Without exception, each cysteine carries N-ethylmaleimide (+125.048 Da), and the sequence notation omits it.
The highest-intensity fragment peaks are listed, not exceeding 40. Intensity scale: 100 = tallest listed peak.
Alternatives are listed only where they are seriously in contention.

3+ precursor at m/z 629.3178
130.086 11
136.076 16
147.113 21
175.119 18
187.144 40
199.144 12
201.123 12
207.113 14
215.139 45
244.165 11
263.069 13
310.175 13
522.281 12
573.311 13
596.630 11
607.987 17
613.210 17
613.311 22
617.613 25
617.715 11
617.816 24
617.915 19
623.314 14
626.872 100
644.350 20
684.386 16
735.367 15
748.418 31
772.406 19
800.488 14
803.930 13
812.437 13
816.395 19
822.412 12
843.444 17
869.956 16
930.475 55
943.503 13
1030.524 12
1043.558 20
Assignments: y(1)-NH3 at 130.086, y(1) at 147.113, b(2) at 263.069, p-CH4SO+++ at 607.987, p-H2O+++ at 623.314, y(11)++ at 626.872, y(12)++ at 684.386, y(13)++ at 748.418, y(7) at 800.488, y(14)-NH3++ at 803.930, y(14)++ at 812.437, y(15)++ at 869.956
Best candidate: M[Oxidation]DQQDPQRAPTLQTIK (90%)
Modified residues: oxidation on M1
Formula: C78H132N24O28S
Monoisotopic mass: 1884.9364 Da
Backbone bonds with an ion: 7 of 15
Protein match: Zinc finger protein swm (swm, Q9VIV2)
Location: 790-805
Protein's organism: Drosophila melanogaster
Neutral mass: 1884.932 Da

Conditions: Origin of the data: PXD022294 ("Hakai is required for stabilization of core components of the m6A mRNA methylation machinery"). The sample material stems from Drosophila melanogaster. Sample details: strain: S2R+; material: cells; genotype: control knockdown (lacZ dsRNA). Protein digestion was performed with trypsin. Instrument and fragmentation method: Q Exactive Plus, HCD.